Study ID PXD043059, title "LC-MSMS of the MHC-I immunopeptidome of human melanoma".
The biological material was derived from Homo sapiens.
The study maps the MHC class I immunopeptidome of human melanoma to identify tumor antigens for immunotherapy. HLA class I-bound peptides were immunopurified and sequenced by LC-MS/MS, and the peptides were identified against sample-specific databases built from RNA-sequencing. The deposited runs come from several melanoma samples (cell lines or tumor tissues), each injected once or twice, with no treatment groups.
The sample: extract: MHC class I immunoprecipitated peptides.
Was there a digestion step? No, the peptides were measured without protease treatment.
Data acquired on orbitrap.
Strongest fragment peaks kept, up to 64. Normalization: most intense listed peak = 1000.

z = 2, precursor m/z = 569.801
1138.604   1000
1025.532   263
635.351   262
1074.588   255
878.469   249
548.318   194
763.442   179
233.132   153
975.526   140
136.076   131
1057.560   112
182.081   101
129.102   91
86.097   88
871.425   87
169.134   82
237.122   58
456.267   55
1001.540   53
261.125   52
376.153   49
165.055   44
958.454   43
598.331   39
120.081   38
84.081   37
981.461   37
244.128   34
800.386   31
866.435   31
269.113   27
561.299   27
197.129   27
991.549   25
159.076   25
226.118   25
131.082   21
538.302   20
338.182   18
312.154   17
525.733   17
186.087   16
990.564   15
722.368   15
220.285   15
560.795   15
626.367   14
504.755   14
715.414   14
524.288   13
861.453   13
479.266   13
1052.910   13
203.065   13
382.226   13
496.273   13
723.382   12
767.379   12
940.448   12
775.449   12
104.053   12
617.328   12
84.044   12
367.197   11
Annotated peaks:
- 182.081: y1 +Y
- 338.182: y2 +R
- 548.318: y4 +PI
- 635.351: y5 +S
- 763.442: y6 +K
- 382.226: y6^2+
- 878.469: y7 +D
- 991.549: y8 +L
- 496.273: y8^2+
- 261.125: b2 +M[+15.9949]L
- 376.153: b3 +D
- 479.266: b8^2+
- 861.453: y7-NH3
- 197.129: b2-CH4SO
- 312.154: b3-CH4SO
- 233.132: a2
- 560.795: precursor-H2O^2+
- 84.081: immonium K-NH3
- 86.097: immonium L/I
- 104.053: immonium M
- 136.076: immonium Y
Plausible peptides: {"M[+15.9949]LDKSPIRY": "99%"}
PTMs: oxidation on M1; Molecular formula: C50H83N13O15S; Monoisotopic mass: 1137.5852 Da; Share of listed intensity explained: 37%; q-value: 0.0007; From protein: Acylamino-acid-releasing enzyme (APEH, P13798); Species: Homo sapiens